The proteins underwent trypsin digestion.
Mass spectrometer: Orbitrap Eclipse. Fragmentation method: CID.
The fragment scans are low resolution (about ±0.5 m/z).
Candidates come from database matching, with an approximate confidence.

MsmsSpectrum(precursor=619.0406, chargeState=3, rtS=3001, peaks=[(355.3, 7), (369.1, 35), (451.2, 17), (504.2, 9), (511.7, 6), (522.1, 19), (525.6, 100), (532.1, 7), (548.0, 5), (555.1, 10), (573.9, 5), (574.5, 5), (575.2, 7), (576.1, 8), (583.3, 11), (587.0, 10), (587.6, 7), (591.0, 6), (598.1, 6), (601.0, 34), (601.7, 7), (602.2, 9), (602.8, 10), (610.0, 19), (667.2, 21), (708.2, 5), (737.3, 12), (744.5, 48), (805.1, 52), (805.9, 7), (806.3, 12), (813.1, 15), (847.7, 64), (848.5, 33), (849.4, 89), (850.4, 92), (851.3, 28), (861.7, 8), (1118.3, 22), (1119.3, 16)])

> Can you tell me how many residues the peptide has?
Its length is 9 residues.

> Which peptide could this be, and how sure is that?
[+304.2071]-K[+304.2071]PSEPGEAK[+304.2071]
Reliability: high, 99%

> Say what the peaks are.
369.1 = b1^2+; 451.2 = y1; 504.2 = y2-H2O; 522.1 = y2; 525.6 = b4^2+; 574.5 = b5^2+; 602.8 = b6^2+; 667.2 = b7^2+; 708.2 = y4; 737.3 = b1; 805.1 = y5; 806.3 = a2; 1118.3 = y8; 1119.3 = y8 isotope

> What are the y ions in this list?
y1, y2, y4, y5 and y8.

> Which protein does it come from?
Gp11.1 (11.1, B6V2P6), residues 125 to 133 (shared; other genes: 1).

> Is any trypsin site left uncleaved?
No site was missed.

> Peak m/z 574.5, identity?
m/z 574.5 is b5^2+: the first 5 residues (KPSEP), charge 2+.